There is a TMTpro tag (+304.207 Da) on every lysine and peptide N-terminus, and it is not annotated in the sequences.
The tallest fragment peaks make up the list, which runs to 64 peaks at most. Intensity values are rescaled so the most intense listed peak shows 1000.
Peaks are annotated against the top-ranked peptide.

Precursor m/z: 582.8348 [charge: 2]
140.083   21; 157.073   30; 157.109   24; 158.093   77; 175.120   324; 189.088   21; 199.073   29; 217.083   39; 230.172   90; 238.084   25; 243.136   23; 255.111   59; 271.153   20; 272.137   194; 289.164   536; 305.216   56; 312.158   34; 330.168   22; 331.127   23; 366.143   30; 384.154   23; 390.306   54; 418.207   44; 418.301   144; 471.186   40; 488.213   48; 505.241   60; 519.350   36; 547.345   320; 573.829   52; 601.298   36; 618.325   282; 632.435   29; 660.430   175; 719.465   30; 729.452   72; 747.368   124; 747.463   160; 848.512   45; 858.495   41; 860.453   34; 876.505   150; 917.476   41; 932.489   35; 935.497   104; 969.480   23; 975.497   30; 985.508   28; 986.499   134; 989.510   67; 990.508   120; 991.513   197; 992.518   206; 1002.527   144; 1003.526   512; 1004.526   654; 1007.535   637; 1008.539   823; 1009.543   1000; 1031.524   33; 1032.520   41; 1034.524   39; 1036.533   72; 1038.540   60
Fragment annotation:
175.120 y1
289.164 y2
418.207 y3
505.241 y4
618.325 y5
747.368 y6
418.301 b1
547.345 b2
660.430 b3
747.463 b4
876.505 b5
157.109 y1-H2O
158.093 y1-NH3
271.153 y2-H2O
272.137 y2-NH3
488.213 y4-NH3
601.298 y5-NH3
729.452 b4-H2O
858.495 b5-H2O
390.306 a1
519.350 a2
632.435 a3
719.465 a4
848.512 a5
573.829 p-H2O++
312.158 internal ELS-H2O
330.168 internal ELS
331.127 internal SEN
305.216 whole tag
Peptide matches:
- LELSENR (almost certain)
Modifications: only the fixed ones
Formula: C43[13C]7H86N12[15N]2O17
Theoretical neutral mass: 1163.6471 Da
Mass error: +6.8 ppm
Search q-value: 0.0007
Measured neutral mass: 1163.655 Da
Residues whose order the peaks leave open: none

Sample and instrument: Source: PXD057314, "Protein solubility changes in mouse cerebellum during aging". The sample material stems from Mus musculus. Experimental condition: run type: fraction series; material: cerebellum; fraction: 54. The digesting enzyme was trypsin. The mass spectrometer used was Orbitrap Exploris 480, with HCD as the fragmentation method.